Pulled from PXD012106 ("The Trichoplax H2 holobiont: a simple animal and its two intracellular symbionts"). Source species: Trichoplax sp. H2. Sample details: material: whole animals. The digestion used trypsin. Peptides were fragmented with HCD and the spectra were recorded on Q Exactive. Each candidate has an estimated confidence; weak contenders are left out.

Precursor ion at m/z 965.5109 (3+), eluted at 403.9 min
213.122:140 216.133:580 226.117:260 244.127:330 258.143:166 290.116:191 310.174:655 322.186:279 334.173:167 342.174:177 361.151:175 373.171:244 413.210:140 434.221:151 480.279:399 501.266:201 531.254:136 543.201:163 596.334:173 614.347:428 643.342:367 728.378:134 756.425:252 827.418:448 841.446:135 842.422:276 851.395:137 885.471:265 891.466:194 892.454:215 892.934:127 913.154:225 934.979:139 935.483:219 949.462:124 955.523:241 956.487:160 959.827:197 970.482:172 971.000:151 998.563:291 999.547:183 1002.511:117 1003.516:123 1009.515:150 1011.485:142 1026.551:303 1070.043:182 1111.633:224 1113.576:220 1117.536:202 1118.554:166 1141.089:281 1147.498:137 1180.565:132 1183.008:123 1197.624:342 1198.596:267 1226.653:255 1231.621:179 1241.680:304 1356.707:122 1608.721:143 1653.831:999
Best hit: SAVDKINNLASKPSNEDLLEIYGLYK
Match probability: 99%
PTMs: none
Intensity explained: 65%
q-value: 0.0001
Protein: ACB domain-containing protein (TRIADDRAFT_35747, B3RQT0)
Observed mass: 2893.511 Da
Residues the ladder does not order: S1-V3, N7-L9, P13-E16, G23-L24, Y25-K26
What each peak is: int(SK) = 216.133 | int(DK) = 244.127 | b_3 = 258.143 | y_2 = 310.174 | int(IYG) = 334.173 | int(INN) = 342.174 | b_4 = 373.171 | b_8-NH3++ = 413.210 | y_4 = 480.279 | b_5 = 501.266 | int(PSNED) = 543.201 | b_6-H2O = 596.334 | b_6 = 614.347 | y_5 = 643.342 | y_6 = 756.425 | y_14++ = 827.418 | y_7 = 885.471 | y_15++ = 891.466 | y_16++ = 934.979 | y_16++ isotope = 935.483 | b_9 = 955.523 | p-NH3+++ = 959.827 | a_10 = 998.563 | b_10-NH3 = 1009.515 | b_10 = 1026.551 | b_20++ = 1070.043 | y_9 = 1111.633 | b_11 = 1113.576 | y_20++ = 1141.089 | y_21++ = 1197.624 | y_10 = 1226.653 | b_12 = 1241.680 | y_14 = 1653.831